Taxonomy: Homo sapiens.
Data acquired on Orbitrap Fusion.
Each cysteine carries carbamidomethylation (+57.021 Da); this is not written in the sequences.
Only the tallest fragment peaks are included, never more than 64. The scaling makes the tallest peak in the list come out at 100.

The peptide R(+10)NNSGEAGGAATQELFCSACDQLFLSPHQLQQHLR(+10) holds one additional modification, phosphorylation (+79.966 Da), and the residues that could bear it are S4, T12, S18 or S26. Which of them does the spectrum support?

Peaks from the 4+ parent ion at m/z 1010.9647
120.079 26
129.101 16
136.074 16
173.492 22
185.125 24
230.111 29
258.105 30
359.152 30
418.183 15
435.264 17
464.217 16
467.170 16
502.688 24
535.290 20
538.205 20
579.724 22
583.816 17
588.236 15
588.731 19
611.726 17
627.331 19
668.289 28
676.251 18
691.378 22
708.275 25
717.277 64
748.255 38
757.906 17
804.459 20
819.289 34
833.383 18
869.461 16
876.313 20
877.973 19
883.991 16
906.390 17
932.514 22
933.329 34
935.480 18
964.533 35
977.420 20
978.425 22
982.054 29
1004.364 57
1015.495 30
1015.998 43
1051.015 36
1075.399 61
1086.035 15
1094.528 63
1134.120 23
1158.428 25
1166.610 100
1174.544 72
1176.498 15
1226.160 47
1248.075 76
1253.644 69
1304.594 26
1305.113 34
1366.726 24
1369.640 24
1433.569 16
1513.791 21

Result: site S4, R(+10)NNS(ph)GEAGGAATQELFCSACDQLFLSPHQLQQHLR(+10). Evidence: b6 at 748.255, b10 at 1004.364 and b11 at 1075.399. Fits S4. Does not fit T12. Supporting ion data: b14²⁺ at 717.277, y19²⁺ at 1174.544 and y20²⁺ at 1248.075. Fit: S4, not S18. y19²⁺ at 1174.544, y20²⁺ at 1248.075 and y10 at 1253.644 will fit S4 but will not fit S26.

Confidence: high, 99%
Peak assignments: 185.125: y1 +R(+10), 435.264: y3 +HL, 691.378: y5 +QQ, 804.459: y6 +L, 932.514: y7 +Q, 535.290: y8²⁺ +H, 1166.610: y9 +P, 583.816: y9²⁺, 1253.644: y10 +S, 627.331: y10²⁺, 1366.726: y11 +L, 1513.791: y12 +F, 877.973: y14²⁺ +QL, 935.480: y15²⁺ +D, 1015.495: y16²⁺ +C, 1051.015: y17²⁺ +A, 1094.528: y18²⁺ +S, 1174.544: y19²⁺ +C, 1248.075: y20²⁺ +F, 748.255: b6, 819.289: b7 +A, 876.313: b8 +G, 933.329: b9 +G, 467.170: b9²⁺, 1004.364: b10 +A, 502.688: b10²⁺, 1075.399: b11 +A, 538.205: b11²⁺, 588.731: b12²⁺ +T, 1433.569: b14 +QE, 717.277: b14²⁺, 869.461: y14-NH3²⁺, 1086.035: y18-NH3²⁺, 464.217: b4-H3PO4, 418.183: b9-H3PO4²⁺, 906.390: b10-H3PO4, 977.420: b11-H3PO4, 1158.428: b12-H2O, 579.724: b12-H2O²⁺, 668.289: b14-H3PO4²⁺, 708.275: b14-H2O²⁺, 230.111: internal-TQ, 258.105: internal-QE, 359.152: internal-TQE, 120.079: imm(F), 978.425: b11-H3PO4 M+1, 1015.998: y16²⁺ M+1